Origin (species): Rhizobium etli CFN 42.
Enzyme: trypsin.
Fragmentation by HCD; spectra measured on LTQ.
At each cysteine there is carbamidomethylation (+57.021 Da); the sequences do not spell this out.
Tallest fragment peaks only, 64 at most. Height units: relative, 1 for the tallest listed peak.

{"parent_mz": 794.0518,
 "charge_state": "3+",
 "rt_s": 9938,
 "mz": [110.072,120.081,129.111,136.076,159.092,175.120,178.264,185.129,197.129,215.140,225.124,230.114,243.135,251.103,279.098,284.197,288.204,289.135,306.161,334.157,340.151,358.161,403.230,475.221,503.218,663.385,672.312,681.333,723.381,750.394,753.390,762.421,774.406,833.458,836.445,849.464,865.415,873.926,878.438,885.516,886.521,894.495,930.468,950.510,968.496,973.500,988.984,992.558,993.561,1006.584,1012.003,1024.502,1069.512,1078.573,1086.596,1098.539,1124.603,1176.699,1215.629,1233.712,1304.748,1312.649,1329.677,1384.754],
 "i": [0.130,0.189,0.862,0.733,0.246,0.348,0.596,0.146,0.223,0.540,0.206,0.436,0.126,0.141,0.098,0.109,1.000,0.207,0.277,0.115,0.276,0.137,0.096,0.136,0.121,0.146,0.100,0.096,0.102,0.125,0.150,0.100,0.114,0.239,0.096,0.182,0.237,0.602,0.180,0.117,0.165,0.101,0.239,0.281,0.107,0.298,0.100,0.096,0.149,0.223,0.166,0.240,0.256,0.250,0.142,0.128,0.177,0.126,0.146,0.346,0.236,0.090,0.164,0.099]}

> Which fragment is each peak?
y1 +R 175.120; y2 +L 288.204; y3 +D 403.230; y5 +FI 663.385; y6 +W 849.464; y7 +T 950.510; y8 +Q 1078.573; y9 +H 1215.629; y10 +N 1329.677; y12^2+ +GI 750.394; y14^2+ +CS 873.926; y15^2+ +I 930.468; y16^2+ +Y 1012.003; y17^2+ +D 1069.512; b2 +EL 243.135; b3 +D 358.161; y10-17 1312.649; y14-17^2+ 865.415; b2-18 225.124; b3-18 340.151; b4-18 503.218; a2 215.140; internal QT 230.114; internal DY-28 251.103; internal DY 279.098; internal WF-28 306.161; internal WF 334.157; imm H 110.072; imm F 120.081; imm Y 136.076; imm W 159.092

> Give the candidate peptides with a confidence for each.
ELDYICSGINHQTWFIDLR
Estimated probability: 99%